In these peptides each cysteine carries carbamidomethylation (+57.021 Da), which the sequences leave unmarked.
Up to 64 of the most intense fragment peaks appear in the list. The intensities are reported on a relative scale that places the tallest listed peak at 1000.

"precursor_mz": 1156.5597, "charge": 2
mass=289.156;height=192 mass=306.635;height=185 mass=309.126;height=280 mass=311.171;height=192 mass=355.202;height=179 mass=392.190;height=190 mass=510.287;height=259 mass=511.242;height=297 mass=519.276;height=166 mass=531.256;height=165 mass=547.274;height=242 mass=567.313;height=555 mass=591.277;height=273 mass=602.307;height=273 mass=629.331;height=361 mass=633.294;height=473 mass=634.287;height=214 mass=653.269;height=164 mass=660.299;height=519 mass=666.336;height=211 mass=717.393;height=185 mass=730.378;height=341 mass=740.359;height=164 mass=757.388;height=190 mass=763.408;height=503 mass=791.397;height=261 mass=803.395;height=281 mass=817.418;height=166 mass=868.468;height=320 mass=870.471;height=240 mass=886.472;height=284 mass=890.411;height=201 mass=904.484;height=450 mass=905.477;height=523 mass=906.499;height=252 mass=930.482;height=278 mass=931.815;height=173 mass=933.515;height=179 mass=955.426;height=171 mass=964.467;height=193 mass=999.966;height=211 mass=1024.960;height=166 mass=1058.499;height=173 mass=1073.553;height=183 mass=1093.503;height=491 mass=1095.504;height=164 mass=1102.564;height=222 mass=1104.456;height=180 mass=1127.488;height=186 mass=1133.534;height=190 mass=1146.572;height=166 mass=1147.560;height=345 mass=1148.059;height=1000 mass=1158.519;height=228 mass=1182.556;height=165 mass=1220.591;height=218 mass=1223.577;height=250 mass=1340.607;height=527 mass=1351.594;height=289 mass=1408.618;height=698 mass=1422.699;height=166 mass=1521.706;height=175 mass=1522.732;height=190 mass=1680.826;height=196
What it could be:
1. SLTTSGMLLGEEEFSYGYSLK, 0.99
Modified residues: none; Elemental formula: C103H158N22O36S; Calculated monoisotopic mass: 2311.0930 Da; Intensity explained: 37%; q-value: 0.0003; From protein: Heterogeneous nuclear ribonucleoprotein U (HNRNPU, Q00839); Protein positions: 364-384; Measured neutral mass: 2311.105 Da; Termini: one end was not made by the enzyme
Identified fragments: {"1148.059": "p-NH3++", "1408.618": "y12", "567.313": "y5", "660.299": "b7-H2O", "1093.503": "y9", "904.484": "b9", "1147.560": "p-H2O++", "730.378": "y6", "1351.594": "y11", "886.472": "b9-H2O", "791.397": "b8", "510.287": "y4", "547.274": "b6", "964.467": "y8", "1521.706": "y13", "519.276": "a6", "817.418": "y7"}

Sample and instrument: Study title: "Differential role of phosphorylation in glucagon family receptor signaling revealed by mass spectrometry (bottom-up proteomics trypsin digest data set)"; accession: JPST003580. The sample analysed here came from Homo sapiens. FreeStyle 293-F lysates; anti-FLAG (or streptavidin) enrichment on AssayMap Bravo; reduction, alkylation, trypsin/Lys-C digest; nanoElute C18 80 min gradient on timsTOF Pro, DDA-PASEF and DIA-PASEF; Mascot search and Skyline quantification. Experimental condition: strain: FreeStyle 293-F; material: cells; treatment: vehicle (DMSO); time: 10 min. The sample was digested using trypsin.